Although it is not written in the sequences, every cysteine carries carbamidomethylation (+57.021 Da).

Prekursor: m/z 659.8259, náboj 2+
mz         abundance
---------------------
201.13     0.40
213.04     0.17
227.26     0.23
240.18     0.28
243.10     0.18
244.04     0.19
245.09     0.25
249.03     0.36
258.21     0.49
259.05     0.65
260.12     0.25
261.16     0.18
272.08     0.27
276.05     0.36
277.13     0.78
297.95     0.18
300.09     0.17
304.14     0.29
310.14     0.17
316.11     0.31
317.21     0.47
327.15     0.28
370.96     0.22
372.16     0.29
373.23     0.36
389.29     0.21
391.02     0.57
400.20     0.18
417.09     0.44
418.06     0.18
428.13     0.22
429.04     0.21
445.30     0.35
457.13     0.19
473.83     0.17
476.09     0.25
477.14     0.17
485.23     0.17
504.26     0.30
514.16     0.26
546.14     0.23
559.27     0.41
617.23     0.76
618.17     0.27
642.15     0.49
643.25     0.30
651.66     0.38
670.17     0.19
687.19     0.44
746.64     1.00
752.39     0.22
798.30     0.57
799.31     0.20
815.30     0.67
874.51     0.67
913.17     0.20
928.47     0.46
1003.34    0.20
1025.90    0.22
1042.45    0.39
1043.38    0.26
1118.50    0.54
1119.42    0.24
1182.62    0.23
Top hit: M(+15.99)ENIQQNQGLK
ID confidence: confident, 99%
Molecular formula: C53H91N17O20S; Monoisotopic mass: 1317.6347 Da; Error: +1.9 ppm; Share of listed intensity explained: 36%; Precursor neutral mass: 1317.637 Da; Residues the ladder does not order: M1-E2, G9-K11
Peak labels:
243.10: y2-NH3
249.03: a2
259.05: b2-H2O
277.13: b2
300.09: y3-NH3
317.21: y3
391.02: b3
428.13: y4-NH3
445.30: y4
476.09: a4
504.26: b4
559.27: y5
687.19: y6
815.30: y7
874.51: b7
928.47: y8
1042.45: y9
1043.38: y9+i

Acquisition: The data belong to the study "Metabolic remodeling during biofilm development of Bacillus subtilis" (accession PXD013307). Species sampled: Bacillus subtilis subsp. subtilis NCIB 3610 = ATCC 6051 = DSM 10. Sample details: strain: NCIB 3610; material: pellicle biofilm cells; time: 32 h. Proteolytic enzyme: trypsin. These are HCD spectra. Fragment masses are of low resolution, good to about 0.5 m/z.